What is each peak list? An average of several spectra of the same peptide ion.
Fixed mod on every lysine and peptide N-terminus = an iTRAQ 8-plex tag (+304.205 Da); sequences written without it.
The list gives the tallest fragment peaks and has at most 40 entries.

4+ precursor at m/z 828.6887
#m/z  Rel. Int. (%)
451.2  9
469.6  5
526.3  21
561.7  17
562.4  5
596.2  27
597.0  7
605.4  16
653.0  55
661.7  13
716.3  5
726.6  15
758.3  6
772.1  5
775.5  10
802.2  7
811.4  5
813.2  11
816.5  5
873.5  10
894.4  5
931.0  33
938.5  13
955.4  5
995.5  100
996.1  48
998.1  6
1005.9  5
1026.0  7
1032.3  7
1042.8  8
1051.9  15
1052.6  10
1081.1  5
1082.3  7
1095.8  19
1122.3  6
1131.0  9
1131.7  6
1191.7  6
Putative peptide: NTALAYLASLEDPAYMELALNEYK [0.90]
Modifications: only the fixed ones; Molecular formula: C136[13C]14H235N33[15N]2O46S; Monoisotopic mass: 3310.7257 Da; Explained intensity: 49%; Bond coverage: 9 of 23; Protein match: Puromycin-sensitive aminopeptidase (MPA1, Q8H0S9)
Assignments:
ion	m/z
y1	451.2
y12²⁺	873.5
y13²⁺	931.0
y14²⁺	995.5
y15²⁺	1051.9
y16²⁺	1095.8
y17²⁺	1131.0
b5	775.5
b6	938.5
b7²⁺	526.3
b9²⁺	605.4
b5-NH3	758.3
b9-H2O	1191.7
b11²⁺ or y3-NH3	726.6

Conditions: Species sampled: Arabidopsis thaliana. Note that fragmentation was by CID. Fragment m/z values are accurate only to about 0.5.